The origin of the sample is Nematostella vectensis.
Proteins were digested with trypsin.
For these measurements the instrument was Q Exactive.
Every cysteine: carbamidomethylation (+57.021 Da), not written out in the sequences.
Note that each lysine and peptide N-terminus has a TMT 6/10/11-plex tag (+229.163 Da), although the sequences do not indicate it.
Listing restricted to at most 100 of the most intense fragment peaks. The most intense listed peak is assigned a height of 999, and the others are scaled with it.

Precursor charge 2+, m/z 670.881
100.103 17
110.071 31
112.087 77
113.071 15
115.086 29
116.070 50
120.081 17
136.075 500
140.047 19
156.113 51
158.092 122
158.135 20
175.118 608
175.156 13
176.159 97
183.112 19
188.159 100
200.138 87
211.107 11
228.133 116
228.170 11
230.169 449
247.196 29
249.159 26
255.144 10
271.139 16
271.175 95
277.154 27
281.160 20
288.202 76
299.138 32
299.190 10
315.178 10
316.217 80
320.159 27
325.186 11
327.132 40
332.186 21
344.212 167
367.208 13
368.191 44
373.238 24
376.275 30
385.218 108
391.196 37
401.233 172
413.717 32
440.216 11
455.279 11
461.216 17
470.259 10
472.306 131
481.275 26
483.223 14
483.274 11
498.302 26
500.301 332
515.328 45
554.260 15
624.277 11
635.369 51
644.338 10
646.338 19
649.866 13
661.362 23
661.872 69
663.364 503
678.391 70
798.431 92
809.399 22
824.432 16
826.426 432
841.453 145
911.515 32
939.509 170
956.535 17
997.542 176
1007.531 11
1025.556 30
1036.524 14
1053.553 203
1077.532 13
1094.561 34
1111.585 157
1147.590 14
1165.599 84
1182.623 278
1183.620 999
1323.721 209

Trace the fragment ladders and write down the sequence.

The precursor m/z of 670.881 at charge 2+ translates to a neutral mass of 1339.747 Da.

The y series goes from the C-terminus, and its starting value is water plus a proton (19.018):
y1 175.118: +156.100 = R
y2 288.202: +113.084 = L/I
y4 515.328: +227.126 = a gap (could be A + R, or L/I + N, or Q + V, in either order)
y5 678.391: +163.063 = Y
y6 841.453: +163.062 = Y
y? 997.542: +156.089 = a gap (could be R, or G + V, in either order)
MH+ exceeds the last y ion by 343.21, corresponding to N with the terminal +229.16

Reading from the N-terminal end, the b series starts at a proton (1.007):
b1 344.212: +343.205 = N with the terminal +229.16
b2 401.233: +57.021 = G
b3 500.301: +99.068 = V
b4 663.364: +163.063 = Y
b5 826.426: +163.062 = Y
b6 939.509: +113.083 = L/I
b7 1053.553: +114.044 = N
From the final b ion to the full peptide (MH+, water subtracted): 269.19 = a gap (could be L/I + R, in either order)

The matched peptide reads NGVYYLNLR and has a calculated mass of 1339.745 Da. Note that the steps do not separate L from I.

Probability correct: 0.99
Fragment ions: y1 = 175.118; y2 = 288.202; y4 = 515.328; y5 = 678.391; y6 = 841.453; y8 = 997.542; b1 = 344.212; b2 = 401.233; b3 = 500.301; b4 = 663.364; b5 = 826.426; b6 = 939.509; b7 = 1053.553; y1-17 = 158.092; y2-17 = 271.175; y3-17 = 385.218; y4-17 = 498.302; y5-17 = 661.362; y6-17 = 824.432; b3-17 = 483.274; b4-17 = 646.338; b5-17 = 809.399; b7-17 = 1036.524; a1 = 316.217; a2 = 373.238; a3 = 472.306; a4 = 635.369; a5 = 798.431; a6 = 911.515; a7 = 1025.556; precursor-18^2 = 661.872; LN-28 internal = 200.138; LN internal = 228.133; YL-28 internal = 249.159; YL internal = 277.154; YY-28 internal = 299.138; GVY internal = 320.159; YY internal = 327.132; YLN internal = 391.196; YYL internal = 440.216; GVYY internal = 483.223; YYLN internal = 554.260; imm. R-17 = 112.087; imm. Y = 136.075; whole tag = 230.169